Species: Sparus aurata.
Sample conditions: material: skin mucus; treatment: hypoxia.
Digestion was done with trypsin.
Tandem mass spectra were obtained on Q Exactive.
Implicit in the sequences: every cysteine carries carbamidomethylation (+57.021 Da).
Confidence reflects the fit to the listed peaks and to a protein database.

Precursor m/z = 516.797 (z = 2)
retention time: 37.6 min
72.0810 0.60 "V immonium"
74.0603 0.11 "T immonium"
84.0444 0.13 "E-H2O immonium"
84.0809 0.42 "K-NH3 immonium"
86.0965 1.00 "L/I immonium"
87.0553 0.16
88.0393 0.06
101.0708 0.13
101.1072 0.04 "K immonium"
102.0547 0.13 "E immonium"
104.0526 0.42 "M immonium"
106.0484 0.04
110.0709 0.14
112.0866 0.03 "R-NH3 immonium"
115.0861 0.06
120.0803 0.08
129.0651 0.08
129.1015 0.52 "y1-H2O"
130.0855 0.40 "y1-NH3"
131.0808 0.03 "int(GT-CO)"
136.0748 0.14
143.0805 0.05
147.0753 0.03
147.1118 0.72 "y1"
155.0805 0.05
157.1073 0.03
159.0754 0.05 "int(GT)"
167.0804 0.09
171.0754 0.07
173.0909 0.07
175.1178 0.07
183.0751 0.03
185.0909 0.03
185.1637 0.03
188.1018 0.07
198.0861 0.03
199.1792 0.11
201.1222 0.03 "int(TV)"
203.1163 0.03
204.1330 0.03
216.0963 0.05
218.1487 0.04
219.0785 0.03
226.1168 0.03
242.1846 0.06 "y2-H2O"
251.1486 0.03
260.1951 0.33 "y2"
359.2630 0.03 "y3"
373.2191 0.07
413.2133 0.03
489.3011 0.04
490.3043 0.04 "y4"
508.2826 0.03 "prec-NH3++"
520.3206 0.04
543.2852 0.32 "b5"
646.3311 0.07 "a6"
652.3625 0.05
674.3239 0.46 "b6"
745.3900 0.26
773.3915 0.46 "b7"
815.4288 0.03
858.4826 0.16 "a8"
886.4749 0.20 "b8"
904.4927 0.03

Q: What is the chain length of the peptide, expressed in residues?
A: Residues: 9.

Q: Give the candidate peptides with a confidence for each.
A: RGTVEMVLK
P(correct): 99%

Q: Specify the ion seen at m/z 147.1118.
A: mz=147.1118; ion=y1; description=the last residue (K), charge 1+